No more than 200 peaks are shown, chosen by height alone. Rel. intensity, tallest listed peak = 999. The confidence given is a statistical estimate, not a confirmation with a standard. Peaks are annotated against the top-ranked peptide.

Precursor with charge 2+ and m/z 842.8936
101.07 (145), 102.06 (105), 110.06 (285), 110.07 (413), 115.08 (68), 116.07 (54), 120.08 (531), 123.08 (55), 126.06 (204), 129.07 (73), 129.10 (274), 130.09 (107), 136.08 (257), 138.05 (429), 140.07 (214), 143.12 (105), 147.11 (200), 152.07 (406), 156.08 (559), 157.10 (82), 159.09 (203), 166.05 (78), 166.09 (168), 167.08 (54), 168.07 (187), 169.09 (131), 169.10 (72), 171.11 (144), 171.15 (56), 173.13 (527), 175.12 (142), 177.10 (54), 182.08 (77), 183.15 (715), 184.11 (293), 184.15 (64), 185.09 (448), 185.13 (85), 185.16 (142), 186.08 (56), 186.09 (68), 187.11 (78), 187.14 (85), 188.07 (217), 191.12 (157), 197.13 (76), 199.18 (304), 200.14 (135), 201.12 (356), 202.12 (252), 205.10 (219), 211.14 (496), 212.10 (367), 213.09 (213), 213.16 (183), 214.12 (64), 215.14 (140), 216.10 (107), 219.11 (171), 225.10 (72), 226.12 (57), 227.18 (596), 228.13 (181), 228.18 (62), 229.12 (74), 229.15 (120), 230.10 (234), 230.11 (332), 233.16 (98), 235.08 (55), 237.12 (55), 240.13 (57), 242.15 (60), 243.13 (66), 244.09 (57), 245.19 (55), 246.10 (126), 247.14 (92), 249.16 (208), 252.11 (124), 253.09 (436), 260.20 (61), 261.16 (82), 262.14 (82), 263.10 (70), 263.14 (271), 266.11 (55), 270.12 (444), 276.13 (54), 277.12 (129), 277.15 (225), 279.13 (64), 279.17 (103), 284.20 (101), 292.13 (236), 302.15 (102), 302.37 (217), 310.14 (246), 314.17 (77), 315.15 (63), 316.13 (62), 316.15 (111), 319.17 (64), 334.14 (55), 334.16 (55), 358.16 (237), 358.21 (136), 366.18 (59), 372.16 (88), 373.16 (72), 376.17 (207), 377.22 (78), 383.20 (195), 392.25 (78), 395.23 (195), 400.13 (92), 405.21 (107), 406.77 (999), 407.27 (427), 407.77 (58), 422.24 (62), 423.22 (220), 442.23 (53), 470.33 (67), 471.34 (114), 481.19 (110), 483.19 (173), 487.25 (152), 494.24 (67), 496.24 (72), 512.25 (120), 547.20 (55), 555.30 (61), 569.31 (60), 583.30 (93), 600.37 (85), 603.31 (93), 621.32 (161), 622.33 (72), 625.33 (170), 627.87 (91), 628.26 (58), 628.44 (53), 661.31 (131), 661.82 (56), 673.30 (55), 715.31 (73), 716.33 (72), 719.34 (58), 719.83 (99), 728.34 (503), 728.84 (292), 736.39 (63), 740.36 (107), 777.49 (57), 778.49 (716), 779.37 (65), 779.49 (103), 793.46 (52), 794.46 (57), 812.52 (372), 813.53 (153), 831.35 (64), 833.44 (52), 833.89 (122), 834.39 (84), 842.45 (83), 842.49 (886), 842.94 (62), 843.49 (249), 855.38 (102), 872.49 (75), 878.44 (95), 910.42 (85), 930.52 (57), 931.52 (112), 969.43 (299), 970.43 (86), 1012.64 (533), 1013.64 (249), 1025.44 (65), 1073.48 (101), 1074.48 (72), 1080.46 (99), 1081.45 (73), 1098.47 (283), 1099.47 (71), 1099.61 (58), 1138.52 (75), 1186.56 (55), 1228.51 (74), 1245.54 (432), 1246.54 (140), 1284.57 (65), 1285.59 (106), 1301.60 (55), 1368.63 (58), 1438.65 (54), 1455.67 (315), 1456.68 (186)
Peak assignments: 101.07 (a1), 102.06 (imm(E)), 110.07 (imm(H)), 120.08 (imm(F)), 156.08 (y1), 202.12 (a2), 212.10 (b2-H2O), 213.09 (b2-NH3), 230.11 (b2), 252.11 (y2-H2O), 253.09 (y2-NH3), 270.12 (y2), 310.14 (b3-NH3), 358.16 (internal DLQ(+0.98)), 358.21 (internal PLF), 366.18 (y3-NH3), 383.20 (y3), 422.24 (b4-H2O), 423.22 (b4-NH3), 487.25 (internal PLFE), 494.24 (y4-H2O), 512.25 (y4), 569.31 (b5-H2O), 625.33 (y5), 716.33 (internal PLFEND), 719.34 (y12-H2O^2), 719.83 (y12-NH3^2), 728.34 (y12^2), 728.84 (y12^2 M+1), 740.36 (y6), 833.89 (precursor-H2O^2), 834.39 (precursor-H2O^2 M+1), 855.38 (y7), 969.43 (y8), 970.43 (y8 M+1), 1080.46 (y9-H2O), 1081.45 (y9-NH3), 1098.47 (y9), 1099.47 (y9 M+1), 1228.51 (y10-NH3), 1245.54 (y10), 1246.54 (y10 M+1), 1284.57 (b11-H2O), 1438.65 (y12-NH3), 1455.67 (y12), 1456.68 (y12 M+1)
Likeliest peptide: QTPLFENDDLQ(+0.98)INH
Reliability: 0.99
Lower-ranked matches: n/a
Molecular formula: C73H109N19O27
Mass error: -0.8 ppm
Share of listed intensity explained: 29%
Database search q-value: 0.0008
Order not fixed by the main ion series: Q1-T2, P3-L4

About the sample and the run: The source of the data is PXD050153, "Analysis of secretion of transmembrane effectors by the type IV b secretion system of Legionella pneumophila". The sample is from Legionella pneumophila. For digestion, trypsin was used. Fragmentation by HCD; spectra measured on Q Exactive.